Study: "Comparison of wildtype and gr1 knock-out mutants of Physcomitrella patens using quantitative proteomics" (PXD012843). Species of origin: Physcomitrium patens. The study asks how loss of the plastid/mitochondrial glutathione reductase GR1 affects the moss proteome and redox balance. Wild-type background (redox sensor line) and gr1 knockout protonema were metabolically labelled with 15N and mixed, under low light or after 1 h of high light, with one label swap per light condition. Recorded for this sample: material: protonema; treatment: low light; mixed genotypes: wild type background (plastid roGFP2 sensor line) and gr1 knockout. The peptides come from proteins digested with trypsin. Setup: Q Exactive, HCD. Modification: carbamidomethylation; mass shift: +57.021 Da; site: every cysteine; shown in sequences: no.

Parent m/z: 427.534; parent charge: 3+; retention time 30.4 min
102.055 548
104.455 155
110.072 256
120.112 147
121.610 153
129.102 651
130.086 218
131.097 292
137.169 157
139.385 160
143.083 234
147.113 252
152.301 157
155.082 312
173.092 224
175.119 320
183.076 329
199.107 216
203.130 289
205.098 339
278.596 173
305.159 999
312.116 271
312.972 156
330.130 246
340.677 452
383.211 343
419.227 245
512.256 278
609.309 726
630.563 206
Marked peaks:
102.06 a1
110.07 Imm-H
143.08 internal-AA
173.09 a2
175.12 y1
183.08 b2-H2O
305.16 y5²⁺
312.12 b3-H2O
330.13 b3
340.68 y6²⁺
383.21 y3
512.26 y4
609.31 y5
Candidate: EAEEAAAPEAHR
Conf.: 99%
Theoretical neutral mass: 1279.5793 Da
Matched intensity: 55%
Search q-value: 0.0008
From protein: Uncharacterized protein (LOC112291162, A0A7I4BWR1)
Species: Physcomitrium patens
Observed mass: 1279.580 Da